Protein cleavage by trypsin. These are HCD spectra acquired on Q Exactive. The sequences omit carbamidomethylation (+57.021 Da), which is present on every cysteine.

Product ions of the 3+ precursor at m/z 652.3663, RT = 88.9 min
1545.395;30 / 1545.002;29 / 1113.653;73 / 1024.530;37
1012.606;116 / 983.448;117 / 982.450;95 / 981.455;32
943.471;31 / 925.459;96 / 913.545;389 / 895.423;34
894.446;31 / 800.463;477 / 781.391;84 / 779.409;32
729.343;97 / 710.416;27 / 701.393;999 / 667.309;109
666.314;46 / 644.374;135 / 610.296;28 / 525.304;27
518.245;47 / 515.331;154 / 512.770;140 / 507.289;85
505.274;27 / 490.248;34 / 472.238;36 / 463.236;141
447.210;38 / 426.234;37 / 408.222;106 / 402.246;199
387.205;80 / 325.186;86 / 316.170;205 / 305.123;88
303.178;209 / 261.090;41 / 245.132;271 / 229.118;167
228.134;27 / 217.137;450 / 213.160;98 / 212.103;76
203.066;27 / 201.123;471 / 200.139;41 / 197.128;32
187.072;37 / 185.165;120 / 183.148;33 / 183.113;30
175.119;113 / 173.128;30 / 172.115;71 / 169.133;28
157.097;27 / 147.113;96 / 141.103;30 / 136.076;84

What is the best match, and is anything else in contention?
MLAMAPNLTVLVGELVGAR
ID confidence: 99%

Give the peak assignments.
y7 at 701.393 | y8 at 800.463 | TV internal at 201.123 | a2 at 217.137 | y9 at 913.545 | b2 at 245.132 | y3 at 303.178 | b3 at 316.170 | y4 at 402.246 | y5 at 515.331 | y6 at 644.374 | VL-CO internal at 185.165 | y10 at 1012.606 | y1 at 175.119 | VL internal at 213.160 | b7 at 729.343 | b9-H2O at 925.459 | PNL internal at 325.186 | LAMA internal at 387.205 | PN internal at 212.103 | y11 at 1113.653 | b5 at 518.245 | NL-CO internal at 200.139 | b4 at 447.210 | PNLT internal at 426.234 | GE internal at 187.072 | b10-H2O at 1024.530 | a5 at 490.248 | b9 at 943.471 | TV-CO internal at 173.128 | TV-H2O internal at 183.113 | VG internal at 157.097 | y14-H2O²⁺ at 710.416 | PNLTV internal at 525.304 | NL internal at 228.134

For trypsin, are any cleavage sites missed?
No.

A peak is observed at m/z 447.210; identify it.
At m/z 447.210 the ion is b4, which denotes the first 4 residues (MLAM), charge 1+.

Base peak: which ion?
The m/z 701.393 peak is y7, meaning the last 7 residues (GELVGAR), charge 1+.

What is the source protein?
Nucleolar protein 58 (PSYICH_LOCUS3158, A0A9P0CII8), residues 280 to 298.